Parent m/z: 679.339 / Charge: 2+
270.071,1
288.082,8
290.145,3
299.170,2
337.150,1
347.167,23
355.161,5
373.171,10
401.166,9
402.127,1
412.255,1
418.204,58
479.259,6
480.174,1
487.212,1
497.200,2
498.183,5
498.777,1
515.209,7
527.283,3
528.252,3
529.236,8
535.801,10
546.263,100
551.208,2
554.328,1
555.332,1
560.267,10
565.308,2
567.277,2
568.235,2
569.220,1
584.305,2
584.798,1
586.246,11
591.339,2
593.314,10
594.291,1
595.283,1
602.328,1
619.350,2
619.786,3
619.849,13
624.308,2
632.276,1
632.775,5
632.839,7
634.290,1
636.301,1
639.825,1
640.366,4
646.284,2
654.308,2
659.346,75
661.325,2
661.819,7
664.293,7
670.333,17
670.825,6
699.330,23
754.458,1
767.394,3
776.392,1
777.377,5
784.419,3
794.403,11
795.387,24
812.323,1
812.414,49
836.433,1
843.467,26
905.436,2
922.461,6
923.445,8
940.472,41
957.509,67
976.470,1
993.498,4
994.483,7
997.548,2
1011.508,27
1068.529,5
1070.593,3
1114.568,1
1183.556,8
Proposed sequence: GDDINK[Propionyl]IQAGDR - highly likely
Formula: C55H92N18O22; Monoisotopic mass: 1356.6634 Da; Backbone bonds with an ion: 10 of 11; Measured neutral mass: 1356.663 Da; Order taken from the database: G1-D2
Annotated peaks: 546.263 = y_5; 659.346 = y_6; 957.509 = y_8; 418.204 = y_4; 812.414 = b_7; 940.472 = b_8; 1011.508 = b_9; 843.467 = y_7; 795.387 = b_7-17; 347.167 = y_3; 699.330 = b_6; 670.333 = precursor-18^2; 794.403 = b_7-18; 535.801 = y_9^2; 373.171 = a_4; 593.314 = y_10^2; 401.166 = b_4; 923.445 = b_8-17; 529.236 = y_5-17; 288.082 = b_3; 1183.556 = b_11; 515.209 = b_5; 994.483 = b_9-17; 479.259 = y_8^2; 922.461 = b_8-18; 670.825 = precursor-17^2; 1068.529 = b_10; 498.183 = b_5-17; 993.498 = b_9-18; 527.283 = y_9-17^2; 290.145 = y_2; 528.252 = y_5-18; 784.419 = a_7; 1070.593 = y_9; 299.170 = internal NK[Propionyl]; 497.200 = b_5-18; 584.305 = y_10-18^2; 412.255 = internal INK[Propionyl]; 487.212 = a_5; 584.798 = y_10-17^2; 270.071 = b_3-18

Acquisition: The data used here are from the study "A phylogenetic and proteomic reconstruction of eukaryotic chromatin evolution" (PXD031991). Nuclei isolation, acid (HCl or H2SO4) histone extraction, TCA precipitation; propionic anhydride derivatization, trypsin digestion, phenyl isocyanate derivatization; EASY-nLC 1000, 50 cm C18, 90 min gradient, Orbitrap Fusion Lumos, positive DDA with CID and HCD. Sample details: organism: Acanthamoeba castellanii; extract: acid-extracted histones. Protease: trypsin. Which instrument and fragmentation? Orbitrap Fusion Lumos and CID.